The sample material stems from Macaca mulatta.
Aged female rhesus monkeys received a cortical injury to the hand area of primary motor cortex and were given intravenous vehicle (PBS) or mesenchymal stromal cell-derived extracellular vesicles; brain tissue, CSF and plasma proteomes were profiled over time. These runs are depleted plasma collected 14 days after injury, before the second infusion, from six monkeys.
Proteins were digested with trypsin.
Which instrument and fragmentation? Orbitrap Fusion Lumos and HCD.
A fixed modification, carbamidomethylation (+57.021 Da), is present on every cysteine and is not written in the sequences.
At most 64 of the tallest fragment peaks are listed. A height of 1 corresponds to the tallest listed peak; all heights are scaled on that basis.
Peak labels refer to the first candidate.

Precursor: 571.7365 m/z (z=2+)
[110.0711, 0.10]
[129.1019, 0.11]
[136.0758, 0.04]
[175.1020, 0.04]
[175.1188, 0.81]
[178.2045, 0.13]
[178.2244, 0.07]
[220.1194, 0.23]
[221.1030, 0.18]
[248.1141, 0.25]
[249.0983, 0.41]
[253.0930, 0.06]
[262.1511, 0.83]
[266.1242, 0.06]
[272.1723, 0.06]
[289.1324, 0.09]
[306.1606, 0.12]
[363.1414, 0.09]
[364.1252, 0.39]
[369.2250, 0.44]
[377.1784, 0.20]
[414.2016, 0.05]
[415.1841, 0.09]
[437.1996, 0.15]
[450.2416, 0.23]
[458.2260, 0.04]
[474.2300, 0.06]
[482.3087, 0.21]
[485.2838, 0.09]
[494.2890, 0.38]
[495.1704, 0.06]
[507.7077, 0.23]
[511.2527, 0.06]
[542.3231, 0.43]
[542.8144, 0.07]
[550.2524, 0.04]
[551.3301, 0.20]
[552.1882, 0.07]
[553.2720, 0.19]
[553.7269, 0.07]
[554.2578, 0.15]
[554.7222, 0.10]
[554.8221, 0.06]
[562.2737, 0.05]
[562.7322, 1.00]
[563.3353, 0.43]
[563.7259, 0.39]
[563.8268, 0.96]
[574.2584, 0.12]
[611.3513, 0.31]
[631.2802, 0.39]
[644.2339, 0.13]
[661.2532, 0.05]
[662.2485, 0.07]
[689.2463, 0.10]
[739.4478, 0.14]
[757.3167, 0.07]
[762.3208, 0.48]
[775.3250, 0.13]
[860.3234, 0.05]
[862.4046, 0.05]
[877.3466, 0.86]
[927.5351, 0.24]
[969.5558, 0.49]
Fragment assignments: {"175.1188": "y1+ +R", "306.1606": "y2+ +M", "437.1996": "y3+ +M", "574.2584": "y4+ +H", "631.2802": "y5+ +G", "762.3208": "y6+ +M", "877.3466": "y7+ +D", "507.7077": "y8++ +H", "266.1242": "b2+ +QH", "289.1324": "y2-NH3+", "860.3234": "y7-NH3+", "248.1141": "b2-H2O+", "249.0983": "b2-NH3+", "363.1414": "b3-H2O+", "364.1252": "b3-NH3+", "495.1704": "b4-NH3+", "552.1882": "b5-NH3+", "689.2463": "b6-NH3+", "562.7322": "precursor-H2O++", "253.0930": "int HD", "110.0711": "immonium H"}
Assignment: QHDMGHMMR, near certain
Mods: none | Molecular formula: C44H71N17O13S3 | Mass error: +0.4 ppm | Bonds covered: 8 of 8 | From protein: Fibronectin (FN1, G7N8U7) | Location: 487-495 | Species: Macaca mulatta | Neutral mass: 1141.458 Da | Residues the ladder does not order: none